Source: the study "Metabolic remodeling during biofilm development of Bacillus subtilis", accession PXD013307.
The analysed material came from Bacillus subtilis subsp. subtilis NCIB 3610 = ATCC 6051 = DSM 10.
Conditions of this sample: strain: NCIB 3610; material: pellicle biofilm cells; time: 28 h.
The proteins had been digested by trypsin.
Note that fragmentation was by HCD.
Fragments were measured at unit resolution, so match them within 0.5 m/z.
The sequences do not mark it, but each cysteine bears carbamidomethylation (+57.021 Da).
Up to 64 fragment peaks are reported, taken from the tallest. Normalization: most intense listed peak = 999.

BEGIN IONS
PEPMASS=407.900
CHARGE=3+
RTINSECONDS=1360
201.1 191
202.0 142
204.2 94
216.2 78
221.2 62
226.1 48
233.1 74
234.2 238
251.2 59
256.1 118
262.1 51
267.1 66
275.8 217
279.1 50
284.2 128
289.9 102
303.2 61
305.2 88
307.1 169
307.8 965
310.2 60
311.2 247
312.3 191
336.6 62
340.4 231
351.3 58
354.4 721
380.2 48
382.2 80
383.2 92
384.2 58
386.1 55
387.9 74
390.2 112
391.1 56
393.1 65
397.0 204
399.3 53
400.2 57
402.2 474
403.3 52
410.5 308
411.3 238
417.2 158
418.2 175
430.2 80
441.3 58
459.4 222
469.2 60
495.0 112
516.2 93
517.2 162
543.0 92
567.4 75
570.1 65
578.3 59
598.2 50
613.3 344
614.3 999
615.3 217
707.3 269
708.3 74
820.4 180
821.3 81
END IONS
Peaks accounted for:
y2 234.2
y3 305.2
y4 402.2
y9^2+ 543.0
b2 267.1
b4 578.3
b4^2+ 289.9
b5 707.3
b5^2+ 354.4
b6 820.4
b6^2+ 410.5
b7^2+ 459.4
b8^2+ 495.0
y4 iso1 403.3
b5 iso1 708.3
b6 iso1 821.3
Candidates, best first:
1) HEK(+70.04)LEIPASK (highly likely)
PTMs: butyrylation on K3
Elemental formula: C55H92N14O17
Theoretical neutral mass: 1220.6765 Da
Cleavages seen: 7 of 9
From protein: Small ribosomal subunit protein uS8 (rpsH, P12879)
Protein positions: 22-31
Protein's organism: Bacillus subtilis
Neutral mass: 1220.678 Da
Order not shown by the fragments: K3-L4, S9-K10